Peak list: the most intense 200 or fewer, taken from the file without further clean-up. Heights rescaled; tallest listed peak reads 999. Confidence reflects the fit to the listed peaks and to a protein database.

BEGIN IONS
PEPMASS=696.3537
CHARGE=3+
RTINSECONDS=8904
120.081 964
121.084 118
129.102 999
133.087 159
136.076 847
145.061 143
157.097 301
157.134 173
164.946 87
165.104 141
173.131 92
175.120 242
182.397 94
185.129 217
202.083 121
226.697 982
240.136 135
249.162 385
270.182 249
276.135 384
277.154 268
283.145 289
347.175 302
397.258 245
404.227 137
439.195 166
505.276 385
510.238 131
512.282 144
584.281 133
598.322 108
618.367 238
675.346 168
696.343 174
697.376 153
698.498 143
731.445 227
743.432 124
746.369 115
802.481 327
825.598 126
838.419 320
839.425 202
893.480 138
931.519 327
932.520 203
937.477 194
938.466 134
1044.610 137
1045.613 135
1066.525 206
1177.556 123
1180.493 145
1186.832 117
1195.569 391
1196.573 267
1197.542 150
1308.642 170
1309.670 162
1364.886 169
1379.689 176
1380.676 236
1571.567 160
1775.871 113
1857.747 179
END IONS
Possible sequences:
1. GVIYFQAIEEVYYDHLK	almost certain
PTMs: none
Chemical formula: C100H143N21O28
Calculated monoisotopic mass: 2086.0411 Da
Protein's organism: Homo sapiens
Measured neutral mass: 2086.039 Da
Residues the ladder does not order: G1-V2, Y4-Q6, H15-K17
Annotated peaks: y3 = 397.258, y4 = 512.282, y5 = 675.346, y6 = 838.419, y7 = 937.477, y8 = 1066.525, y9 = 1195.569, y10 = 1308.642, y11 = 1379.689, b2 = 157.097, b3 = 270.182, y9-H2O = 1177.556, a2 = 129.102, int FQA = 347.175, int YFQA = 510.238, imm(F) = 120.081, imm(Y) = 136.076, imm(F) isotope = 121.084, y6 isotope = 839.425, y9 isotope = 1196.573
Probable second peptide in the scan: SGGTEGLLAEKLEALITQTR, charge 3, m/z 696.38; its peaks: b2 = 145.061, y1 = 175.120, b3 = 202.083, y3 = 404.227, y4 = 505.276, y6 = 731.445, y7 = 802.481, y8 = 931.519, y9 = 1044.610

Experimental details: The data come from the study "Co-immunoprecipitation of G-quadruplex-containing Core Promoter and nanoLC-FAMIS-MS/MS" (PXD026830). The biological source of the sample is Homo sapiens. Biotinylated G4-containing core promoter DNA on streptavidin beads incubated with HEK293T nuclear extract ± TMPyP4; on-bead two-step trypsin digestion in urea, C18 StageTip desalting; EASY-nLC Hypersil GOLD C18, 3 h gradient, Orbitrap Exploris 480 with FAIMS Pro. Recorded for this sample: strain: HEK293T; material: nuclear extract; extract: pull-down with biotinylated G4-containing core promoter DNA; treatment: TMPyP4; dose: 20 µM. Cleavage enzyme: trypsin. Mass spectrometer Orbitrap Exploris 480, fragmentation HCD.